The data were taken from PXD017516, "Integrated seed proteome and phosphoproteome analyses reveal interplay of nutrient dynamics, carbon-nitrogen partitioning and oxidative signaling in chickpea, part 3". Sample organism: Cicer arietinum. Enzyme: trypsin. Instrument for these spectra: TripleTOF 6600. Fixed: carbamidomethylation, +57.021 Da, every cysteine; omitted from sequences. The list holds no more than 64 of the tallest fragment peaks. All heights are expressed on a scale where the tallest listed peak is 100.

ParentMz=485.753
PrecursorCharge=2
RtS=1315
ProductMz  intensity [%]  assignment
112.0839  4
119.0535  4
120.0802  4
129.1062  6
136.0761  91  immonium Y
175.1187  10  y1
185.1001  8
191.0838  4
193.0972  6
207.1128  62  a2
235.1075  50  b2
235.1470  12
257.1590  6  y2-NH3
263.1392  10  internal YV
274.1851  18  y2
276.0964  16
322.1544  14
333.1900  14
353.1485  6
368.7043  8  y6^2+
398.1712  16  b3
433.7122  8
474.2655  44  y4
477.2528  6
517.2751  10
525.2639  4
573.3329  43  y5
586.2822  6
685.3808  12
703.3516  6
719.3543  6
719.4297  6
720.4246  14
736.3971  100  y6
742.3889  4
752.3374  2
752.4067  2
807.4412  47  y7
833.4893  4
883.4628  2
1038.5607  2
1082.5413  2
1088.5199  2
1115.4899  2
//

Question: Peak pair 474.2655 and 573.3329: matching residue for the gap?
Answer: The match is valine (V): gap 99.0674, residue mass 99.0684.

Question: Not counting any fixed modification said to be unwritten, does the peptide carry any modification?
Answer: Nope.

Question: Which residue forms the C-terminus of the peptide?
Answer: Arginine (R).

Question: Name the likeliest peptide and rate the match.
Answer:
1. YAYVAEVR | 0.99

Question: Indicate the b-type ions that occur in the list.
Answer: b2 and b3.